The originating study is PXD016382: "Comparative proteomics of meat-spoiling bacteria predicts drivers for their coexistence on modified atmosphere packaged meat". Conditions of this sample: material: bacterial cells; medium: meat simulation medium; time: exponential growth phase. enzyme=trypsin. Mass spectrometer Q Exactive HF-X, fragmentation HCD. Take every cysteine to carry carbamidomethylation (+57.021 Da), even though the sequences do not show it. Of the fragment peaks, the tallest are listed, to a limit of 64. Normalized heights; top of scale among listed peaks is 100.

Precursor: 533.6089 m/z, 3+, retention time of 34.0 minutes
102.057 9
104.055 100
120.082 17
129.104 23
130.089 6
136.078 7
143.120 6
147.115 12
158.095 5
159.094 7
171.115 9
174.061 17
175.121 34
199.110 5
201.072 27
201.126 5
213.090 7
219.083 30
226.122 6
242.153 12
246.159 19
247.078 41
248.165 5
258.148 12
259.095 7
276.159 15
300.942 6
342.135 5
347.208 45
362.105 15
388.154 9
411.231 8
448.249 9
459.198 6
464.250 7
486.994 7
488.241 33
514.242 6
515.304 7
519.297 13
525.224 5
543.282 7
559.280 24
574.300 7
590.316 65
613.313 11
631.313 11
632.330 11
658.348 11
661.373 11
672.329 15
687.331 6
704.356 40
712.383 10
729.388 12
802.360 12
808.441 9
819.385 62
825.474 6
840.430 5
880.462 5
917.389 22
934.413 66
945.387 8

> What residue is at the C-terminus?
Lysine, i.e. K.

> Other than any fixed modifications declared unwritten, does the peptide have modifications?
None to report.

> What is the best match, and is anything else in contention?
DKDLAEPTAVAPDEK (confidence 0.99)

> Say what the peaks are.
- y1, 147.115
- y2, 276.159
- y4, 488.241
- y5, 559.280
- y6, 658.348
- y7, 729.388
- y9 2+, 464.250
- b5, 543.282
- b6, 672.329
- y1-H2O, 129.104
- y1-NH3, 130.089
- y2-H2O, 258.148
- b2-H2O, 226.122
- b3-NH3, 342.135
- imm E, 102.057
Probable second peptide in the scan: MDDNGWTAR, 2+, precursor 533.23. Ions: y1 175.121, y2 246.159, b2 247.078, y3 347.208, b3 362.105, y5 590.316, y6 704.356, y7 819.385, y8 934.413